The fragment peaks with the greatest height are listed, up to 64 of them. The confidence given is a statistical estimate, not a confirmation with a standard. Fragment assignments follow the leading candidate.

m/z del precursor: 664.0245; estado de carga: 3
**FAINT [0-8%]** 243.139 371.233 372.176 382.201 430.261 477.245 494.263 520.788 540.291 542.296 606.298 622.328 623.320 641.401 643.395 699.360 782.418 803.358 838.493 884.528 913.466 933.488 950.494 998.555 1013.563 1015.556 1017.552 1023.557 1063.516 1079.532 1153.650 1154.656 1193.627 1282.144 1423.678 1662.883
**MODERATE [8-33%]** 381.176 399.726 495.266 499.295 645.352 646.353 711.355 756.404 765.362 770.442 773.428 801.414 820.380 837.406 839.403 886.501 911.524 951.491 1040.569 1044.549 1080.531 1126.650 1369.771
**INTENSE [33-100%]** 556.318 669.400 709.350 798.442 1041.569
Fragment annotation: 381.176: y3 +SM(+15.99)K; 494.263: y4 +L; 709.350: y6 +SQ; 837.406: y7 +Q; 950.494: y8 +L; 1079.532: y9 +E; 371.233: b3 +RTL; 499.295: b4 +Q; 556.318: b5 +G; 669.400: b6 +L; 798.442: b7 +E; 399.726: b7(2+); 911.524: b8 +I; 1040.569: b9 +E; 520.788: b9(2+); 1153.650: b10 +L; 430.261: y4-CH4SO; 645.352: y6-CH4SO; 820.380: y7-NH3; 801.414: y14-H2O(2+); 913.466: b16-H2O(2+); 641.401: a6; 770.442: a7; 372.176: internal EIE
First choice: RTLQGLEIELQSQLSM(+15.99)K 50%; else RTIQGLEIELQSQLSM(+15.99)K 50%

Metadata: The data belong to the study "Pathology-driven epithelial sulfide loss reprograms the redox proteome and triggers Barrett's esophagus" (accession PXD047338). Organism(s): Homo sapiens. Recorded for this sample: material: esophageal biopsy. The digest was prepared with trypsin. The instrument in this experiment was timsTOF Pro 2.